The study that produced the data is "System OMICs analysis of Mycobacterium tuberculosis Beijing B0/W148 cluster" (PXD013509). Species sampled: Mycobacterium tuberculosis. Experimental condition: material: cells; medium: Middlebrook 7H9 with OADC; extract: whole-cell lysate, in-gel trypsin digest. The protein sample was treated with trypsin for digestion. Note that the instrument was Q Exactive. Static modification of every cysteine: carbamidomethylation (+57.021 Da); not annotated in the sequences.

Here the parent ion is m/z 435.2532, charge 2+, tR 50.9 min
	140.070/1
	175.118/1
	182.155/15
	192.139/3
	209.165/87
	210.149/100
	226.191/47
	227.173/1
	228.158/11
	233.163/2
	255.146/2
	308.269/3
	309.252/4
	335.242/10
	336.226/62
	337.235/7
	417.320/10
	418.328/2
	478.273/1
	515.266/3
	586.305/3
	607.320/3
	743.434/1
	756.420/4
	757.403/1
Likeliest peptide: LGLAGWPR [0.90]
Modified residues: none
Formula: C41H64N12O9
Mass error: -0.1 ppm
Bond coverage: 4 of 7
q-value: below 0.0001
Protein match: Dihydroorotase (pyrC, P9WHL3)
Position in protein: 199-206
Order taken from the database: G2-L3, G5-P7
Annotated peaks: {"y1": 175.12, "y2-NH3": 255.15, "y4": 515.27, "y5": 586.31, "y7": 756.42}